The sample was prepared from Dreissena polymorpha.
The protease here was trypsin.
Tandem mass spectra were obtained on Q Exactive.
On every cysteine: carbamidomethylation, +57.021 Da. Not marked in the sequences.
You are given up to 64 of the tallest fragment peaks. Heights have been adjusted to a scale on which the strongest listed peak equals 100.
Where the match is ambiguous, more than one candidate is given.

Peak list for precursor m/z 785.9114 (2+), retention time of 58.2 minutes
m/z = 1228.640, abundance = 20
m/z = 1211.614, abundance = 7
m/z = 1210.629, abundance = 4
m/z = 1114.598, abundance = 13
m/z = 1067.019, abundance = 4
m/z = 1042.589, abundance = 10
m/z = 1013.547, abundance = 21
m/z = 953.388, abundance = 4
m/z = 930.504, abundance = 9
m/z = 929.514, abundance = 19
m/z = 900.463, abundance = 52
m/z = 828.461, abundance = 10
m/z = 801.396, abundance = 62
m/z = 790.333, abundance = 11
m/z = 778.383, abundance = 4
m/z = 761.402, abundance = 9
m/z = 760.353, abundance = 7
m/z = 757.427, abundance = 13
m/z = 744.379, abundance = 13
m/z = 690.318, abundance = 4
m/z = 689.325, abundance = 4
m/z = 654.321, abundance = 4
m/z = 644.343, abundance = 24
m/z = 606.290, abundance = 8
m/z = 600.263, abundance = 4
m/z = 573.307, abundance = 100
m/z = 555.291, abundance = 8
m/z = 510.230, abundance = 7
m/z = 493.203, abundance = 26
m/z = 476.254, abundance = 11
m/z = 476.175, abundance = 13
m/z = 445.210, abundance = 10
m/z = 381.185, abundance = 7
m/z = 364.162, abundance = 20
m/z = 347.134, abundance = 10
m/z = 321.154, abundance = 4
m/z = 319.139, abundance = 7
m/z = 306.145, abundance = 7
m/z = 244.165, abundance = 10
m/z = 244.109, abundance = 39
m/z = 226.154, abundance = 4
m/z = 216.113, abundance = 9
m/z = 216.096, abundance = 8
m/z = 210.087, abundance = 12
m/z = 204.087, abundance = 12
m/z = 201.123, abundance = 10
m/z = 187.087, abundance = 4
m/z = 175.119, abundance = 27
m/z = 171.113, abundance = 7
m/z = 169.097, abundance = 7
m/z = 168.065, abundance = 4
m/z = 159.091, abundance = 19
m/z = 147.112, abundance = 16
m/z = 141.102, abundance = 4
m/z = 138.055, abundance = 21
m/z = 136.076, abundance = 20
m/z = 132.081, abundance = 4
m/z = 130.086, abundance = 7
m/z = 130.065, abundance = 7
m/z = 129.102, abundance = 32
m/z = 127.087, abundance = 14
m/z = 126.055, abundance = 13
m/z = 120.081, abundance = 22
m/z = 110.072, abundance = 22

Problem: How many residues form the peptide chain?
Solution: 15 residues.

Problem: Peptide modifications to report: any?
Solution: Nope.

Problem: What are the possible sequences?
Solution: GWVNTLVGGQQQGAR
Probability correct: 0.99

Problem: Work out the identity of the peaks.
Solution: 159.091 = Imm-W | 175.119 = y1 | 216.113 = a2 | 244.109 = b2 | 654.321 = b6-NH3 | 744.379 = y7 | 801.396 = y8 | 900.463 = y9 | 1013.547 = y10 | 1114.598 = y11 | 1210.629 = y12-H2O | 1211.614 = y12-NH3 | 1228.640 = y12